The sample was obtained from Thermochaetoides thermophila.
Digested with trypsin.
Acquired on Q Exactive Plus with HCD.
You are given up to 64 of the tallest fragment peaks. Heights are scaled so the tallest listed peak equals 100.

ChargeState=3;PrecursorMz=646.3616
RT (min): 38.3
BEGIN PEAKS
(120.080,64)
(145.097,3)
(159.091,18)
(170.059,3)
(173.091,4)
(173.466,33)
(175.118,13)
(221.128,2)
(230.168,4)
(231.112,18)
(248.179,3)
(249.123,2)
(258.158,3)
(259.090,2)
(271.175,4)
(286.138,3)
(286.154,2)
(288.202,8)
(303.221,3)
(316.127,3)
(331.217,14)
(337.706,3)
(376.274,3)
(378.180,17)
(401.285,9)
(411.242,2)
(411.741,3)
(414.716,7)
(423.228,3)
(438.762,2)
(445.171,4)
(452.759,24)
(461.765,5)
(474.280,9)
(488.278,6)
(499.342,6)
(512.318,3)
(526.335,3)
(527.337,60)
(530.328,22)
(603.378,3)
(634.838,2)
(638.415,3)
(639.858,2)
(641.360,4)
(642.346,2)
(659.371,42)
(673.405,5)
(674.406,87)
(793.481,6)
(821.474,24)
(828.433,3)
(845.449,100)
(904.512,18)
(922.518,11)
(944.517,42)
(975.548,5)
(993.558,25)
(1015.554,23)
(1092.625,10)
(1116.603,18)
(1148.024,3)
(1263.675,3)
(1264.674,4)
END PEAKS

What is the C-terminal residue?
Arginine [R].

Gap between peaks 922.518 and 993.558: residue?
With a residue mass of 71.037, alanine (A) matches the gap of 71.040.

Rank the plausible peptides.
[+229.1629]-TPVFFTAVWEELLR (99%)

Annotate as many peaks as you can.
120.08 immonium F, 145.10 int(TA-CO), 159.09 immonium W, 173.09 int(TA), 175.12 y1, 221.13 int(FT-CO), 230.17 intact tag, 231.11 int(FT-H2O), 249.12 int(FT), 258.16 int(VW-CO), 259.09 int(EE), 271.18 y2-NH3, 286.15 int(VW), 288.20 y2, 303.22 a1, 316.13 int(WE), 331.22 b1, 401.29 y3, 414.72 y6-NH3 2+, 423.23 y6 2+, 445.17 int(WEE), 499.34 a3, 512.32 y4-H2O, 527.34 b3, 530.33 y4, 641.36 y5-H2O, 642.35 y5-NH3, 659.37 y5, 674.41 b4, 793.48 a5, 821.47 b5, 845.45 y6, 904.51 b6-H2O, 922.52 b6, 944.52 y7, 975.55 b7-H2O, 993.56 b7, 1015.55 y8, 1092.63 b8, 1116.60 y9, 1263.68 y10, 1264.67 y10 13C

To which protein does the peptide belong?
Importin N-terminal domain-containing protein (CTHT_0036850, G0S7M4, Chaetomium thermophilum), residues 280 to 293.